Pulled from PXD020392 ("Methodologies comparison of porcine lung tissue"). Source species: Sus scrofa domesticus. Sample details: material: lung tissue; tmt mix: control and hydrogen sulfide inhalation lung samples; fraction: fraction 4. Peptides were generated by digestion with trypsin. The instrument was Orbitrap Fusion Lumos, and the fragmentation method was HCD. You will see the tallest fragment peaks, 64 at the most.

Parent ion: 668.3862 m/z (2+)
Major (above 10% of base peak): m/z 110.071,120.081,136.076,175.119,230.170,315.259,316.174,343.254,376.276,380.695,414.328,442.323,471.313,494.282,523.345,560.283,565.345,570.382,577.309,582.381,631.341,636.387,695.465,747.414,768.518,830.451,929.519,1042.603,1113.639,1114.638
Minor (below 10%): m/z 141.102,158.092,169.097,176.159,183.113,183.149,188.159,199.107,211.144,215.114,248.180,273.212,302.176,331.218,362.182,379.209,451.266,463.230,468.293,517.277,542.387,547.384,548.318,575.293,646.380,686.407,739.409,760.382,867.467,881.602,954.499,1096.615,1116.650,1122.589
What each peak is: 175.119 [y1], 379.209 [y3], 577.309 [y5], 747.414 [y7], 343.254 [b1], 442.323 [b2], 646.380 [b4], 158.092 [y1-NH3], 215.114 [y2-NH3], 362.182 [y3-NH3], 463.230 [y4-NH3], 560.283 [y5-NH3], 830.451 [y8-CH4SO], 929.519 [y9-CH4SO], 582.381 [b4-CH4SO], 695.465 [b5-CH4SO], 315.259 [a1], 414.328 [a2], 636.387 [precursor-CH4SO++], 120.081 [imm F], 230.170 [cleaved tag]
Hits: {"(+229.16)-LVM(+15.99)GIPTFGR": "confident, 99%"}
Mods: a TMT 6/10/11-plex tag on the N-terminus and oxidation on M3
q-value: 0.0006
Neutral mass: 1334.758 Da
Order not shown by the fragments: P6-T7, F8-G9
Apparently also in the isolation window: (+229.16)-IQVVVLPASGASSPPPVR (3+, m/z 668.40): 468.293 [y4], 471.313 [b2], 565.345 [y5], 570.382 [b3], 739.409 [y7], 768.518 [b5], 867.467 [y9], 881.602 [b6], 954.499 [y10], 1122.589 [y12]